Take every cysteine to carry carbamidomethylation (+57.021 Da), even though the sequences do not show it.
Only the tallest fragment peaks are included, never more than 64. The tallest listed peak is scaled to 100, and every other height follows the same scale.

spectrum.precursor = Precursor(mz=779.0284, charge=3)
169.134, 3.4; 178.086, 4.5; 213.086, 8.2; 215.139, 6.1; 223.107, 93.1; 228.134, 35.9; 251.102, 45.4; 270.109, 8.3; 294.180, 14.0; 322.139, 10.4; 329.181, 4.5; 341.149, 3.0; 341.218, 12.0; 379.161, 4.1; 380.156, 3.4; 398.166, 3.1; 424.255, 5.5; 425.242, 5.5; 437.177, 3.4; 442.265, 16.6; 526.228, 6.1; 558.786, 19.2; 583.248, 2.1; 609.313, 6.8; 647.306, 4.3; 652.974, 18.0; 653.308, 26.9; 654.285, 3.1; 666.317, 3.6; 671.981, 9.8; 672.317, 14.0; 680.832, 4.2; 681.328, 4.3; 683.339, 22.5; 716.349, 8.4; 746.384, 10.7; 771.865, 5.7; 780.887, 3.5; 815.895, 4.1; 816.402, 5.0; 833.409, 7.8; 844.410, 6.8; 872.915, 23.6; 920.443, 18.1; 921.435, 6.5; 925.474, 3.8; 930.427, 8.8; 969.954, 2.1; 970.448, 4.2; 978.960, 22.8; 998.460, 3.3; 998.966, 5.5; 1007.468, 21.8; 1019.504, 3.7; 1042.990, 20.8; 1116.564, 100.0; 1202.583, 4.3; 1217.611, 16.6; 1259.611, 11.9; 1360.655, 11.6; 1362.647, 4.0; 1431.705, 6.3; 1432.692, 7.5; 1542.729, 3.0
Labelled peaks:
- y2, 294.18
- y5, 683.34
- y7, 925.47
- y10, 1202.58
- y11, 1259.61
- y12, 1360.66
- y12(2+), 680.83
- y13, 1431.71
- y13(2+), 716.35
- y15(2+), 815.90
- y16(2+), 844.41
- y17(2+), 872.92
- y18(2+), 930.43
- y19(2+), 978.96
- y20(2+), 1007.47
- y20(3+), 671.98
- y21(2+), 1042.99
- b2, 251.10
- b3, 322.14
- b4, 379.16
- y5-17, 666.32
- y12-17(2+), 672.32
- y14-17, 1542.73
- y14-17(2+), 771.87
- y18-18(2+), 921.44
- y19-18(2+), 969.95
- y19-17(2+), 970.45
- y20-18(2+), 998.46
- y20-17(2+), 998.97
- a2, 223.11
- int(PD), 213.09
- int(GPD), 270.11
- int(PDGGA), 398.17
- int(PDGGAQ), 526.23
- y12(2+) M+1, 681.33
- y15(2+) M+1, 816.40
What it could be:
1. SYAGPDGGAQATGGGYNKPYEFK (prob. 99%)
Formula: C104H147N27O35
Mass error: +3.5 ppm
Matched intensity: 55%
Backbone bonds with an ion: 14 of 22
Neutral mass: 2334.063 Da
Residues whose order the peaks leave open: S1-Y2, A9-Q10, G14-Y16, N17-K18, P19-E21, F22-K23
Probable second peptide in the scan: LNITPVSSPAQTSSR, 2+, precursor 779.42. Ions: b2 228.13, b3 341.22, b4 442.27, y7 746.38, y8 833.41, y9 920.44, y10 1019.50, y11 1116.56, y12 1217.61

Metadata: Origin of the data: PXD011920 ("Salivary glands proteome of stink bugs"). The sample: material: salivary glands (mature females); extract: soluble protein, trypsin digest. The enzyme used for digestion was trypsin. Spectra from Q Exactive Plus.